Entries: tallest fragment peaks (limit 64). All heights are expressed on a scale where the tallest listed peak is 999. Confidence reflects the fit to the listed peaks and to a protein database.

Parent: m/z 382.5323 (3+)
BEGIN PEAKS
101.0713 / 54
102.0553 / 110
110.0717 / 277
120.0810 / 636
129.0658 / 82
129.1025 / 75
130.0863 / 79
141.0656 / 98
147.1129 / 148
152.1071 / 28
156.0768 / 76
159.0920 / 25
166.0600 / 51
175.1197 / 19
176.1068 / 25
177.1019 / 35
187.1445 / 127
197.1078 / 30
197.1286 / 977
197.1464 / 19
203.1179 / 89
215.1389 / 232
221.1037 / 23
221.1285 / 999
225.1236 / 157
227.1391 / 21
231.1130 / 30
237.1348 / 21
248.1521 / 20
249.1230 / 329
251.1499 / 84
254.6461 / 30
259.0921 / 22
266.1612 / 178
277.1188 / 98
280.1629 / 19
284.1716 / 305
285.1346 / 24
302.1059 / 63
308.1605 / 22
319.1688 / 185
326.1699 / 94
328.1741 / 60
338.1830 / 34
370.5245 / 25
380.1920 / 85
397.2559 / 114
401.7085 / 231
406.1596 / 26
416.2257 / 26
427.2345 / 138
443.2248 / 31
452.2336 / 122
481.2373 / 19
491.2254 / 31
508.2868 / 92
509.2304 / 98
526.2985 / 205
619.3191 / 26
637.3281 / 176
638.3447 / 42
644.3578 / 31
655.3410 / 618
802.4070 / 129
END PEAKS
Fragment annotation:
- y1 +K, 147.11
- y2 +H, 284.17
- y3 +I, 397.26
- y4 +E, 526.30
- y5 +E, 655.34
- y5^2, 328.17
- y6 +F, 802.41
- y6^2, 401.71
- y7^2 +T, 452.23
- y1-H2O, 129.10
- y1-NH3, 130.09
- y2-H2O, 266.16
- y4-H2O, 508.29
- y4-H2O^2, 254.65
- y5-H2O, 637.33
- y5-H2O^2, 319.17
- y7-H2O^2, 443.22
- b2-H2O, 225.12
- b3-H2O, 326.17
- a1, 102.06
- a2, 215.14
- TF-CO internal, 221.13
- TF-H2O internal, 231.11
- TF internal, 249.12
- IH internal, 251.15
- EE internal, 259.09
- FE internal, 277.12
- EIH internal, 380.19
- FEE internal, 406.16
- imm(H), 110.07
- imm(F), 120.08
Sequence: ELTFEEIHK
Assignment confidence: 0.99
Next best: -
Modified residues: none
Elemental formula: C52H80N12O17
Theoretical neutral mass: 1144.5764 Da
Error: -1.2 ppm
Intensity explained: 71%
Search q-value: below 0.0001
Measured neutral mass: 1144.575 Da

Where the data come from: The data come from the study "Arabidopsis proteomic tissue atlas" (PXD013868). The biological source of the sample is Arabidopsis thaliana. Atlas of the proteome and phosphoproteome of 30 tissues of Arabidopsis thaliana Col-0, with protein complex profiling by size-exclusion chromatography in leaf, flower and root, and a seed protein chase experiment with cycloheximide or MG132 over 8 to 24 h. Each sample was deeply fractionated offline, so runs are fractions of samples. Recorded for this sample: strain: Columbia-0; genotype: wild type. The digest was prepared with trypsin. Spectra were recorded on Q Exactive HF using HCD fragmentation.